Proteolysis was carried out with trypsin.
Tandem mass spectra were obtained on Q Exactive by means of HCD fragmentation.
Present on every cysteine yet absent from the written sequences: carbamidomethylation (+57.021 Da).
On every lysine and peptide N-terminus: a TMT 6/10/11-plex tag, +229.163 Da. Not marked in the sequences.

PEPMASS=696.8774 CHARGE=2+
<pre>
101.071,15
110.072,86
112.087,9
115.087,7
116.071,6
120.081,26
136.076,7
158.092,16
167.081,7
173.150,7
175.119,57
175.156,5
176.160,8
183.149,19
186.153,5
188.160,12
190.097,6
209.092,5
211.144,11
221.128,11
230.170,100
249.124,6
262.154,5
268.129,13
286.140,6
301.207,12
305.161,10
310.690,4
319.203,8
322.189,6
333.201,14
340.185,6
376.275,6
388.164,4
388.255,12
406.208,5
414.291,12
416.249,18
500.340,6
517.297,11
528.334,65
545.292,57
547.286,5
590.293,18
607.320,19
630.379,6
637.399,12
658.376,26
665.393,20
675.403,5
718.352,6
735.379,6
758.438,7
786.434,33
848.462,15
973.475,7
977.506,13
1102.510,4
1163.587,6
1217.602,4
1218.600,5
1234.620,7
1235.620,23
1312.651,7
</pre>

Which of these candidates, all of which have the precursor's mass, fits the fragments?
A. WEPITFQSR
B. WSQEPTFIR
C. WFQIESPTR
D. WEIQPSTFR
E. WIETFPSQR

Choice D (WEIQPSTFR).

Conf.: secure, 99%
Ion assignments:
- 101.071: immonium Q
- 112.087: immonium R-NH3
- 120.081: immonium F
- 158.092: y_1-NH3
- 175.119: y_1
- 230.170: cleaved tag
- 268.129: int PST-H2O
- 286.140: int PST
- 305.161: y_2-NH3
- 322.189: y_2
- 388.255: a_1
- 406.208: y_3-NH3
- 416.249: b_1
- 517.297: a_2
- 545.292: b_2
- 590.293: y_5-NH3
- 607.320: y_5
- 630.379: a_3
- 658.376: b_3
- 718.352: y_6-NH3
- 735.379: y_6
- 758.438: a_4
- 786.434: b_4
- 848.462: y_7
- 977.506: y_8